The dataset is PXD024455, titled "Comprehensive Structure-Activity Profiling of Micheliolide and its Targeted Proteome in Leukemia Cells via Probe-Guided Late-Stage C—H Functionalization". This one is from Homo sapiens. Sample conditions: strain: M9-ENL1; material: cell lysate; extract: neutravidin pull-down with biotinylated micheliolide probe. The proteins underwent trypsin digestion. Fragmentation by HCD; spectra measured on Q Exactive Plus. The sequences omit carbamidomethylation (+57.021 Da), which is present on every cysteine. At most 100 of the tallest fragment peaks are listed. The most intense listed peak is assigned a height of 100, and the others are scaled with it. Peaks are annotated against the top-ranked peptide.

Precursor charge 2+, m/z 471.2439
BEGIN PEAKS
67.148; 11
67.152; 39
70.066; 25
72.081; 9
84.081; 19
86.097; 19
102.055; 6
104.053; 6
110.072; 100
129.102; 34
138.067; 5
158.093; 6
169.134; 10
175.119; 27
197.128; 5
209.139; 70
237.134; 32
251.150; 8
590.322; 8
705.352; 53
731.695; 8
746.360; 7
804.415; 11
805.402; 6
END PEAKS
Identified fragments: imm. H (110.072), a2 (209.139), y6 (705.352), b2 (237.134), y1 (175.119), imm. L/I (86.097), y7 (804.415), imm. V (72.081), y5 (590.322), y1-NH3 (158.093)
Leading candidate: HVDSLSQR
ID confidence: 0.99
PTMs: none | Chemical formula: C38H64N14O14 | Error: +0.6 ppm | Intensity explained: 64% | Cleavages seen: 4 of 7 | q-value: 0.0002 | From protein: Septin-9 (SEPTIN9, Q9UHD8) | Position in protein: 77-84 | Measured neutral mass: 940.473 Da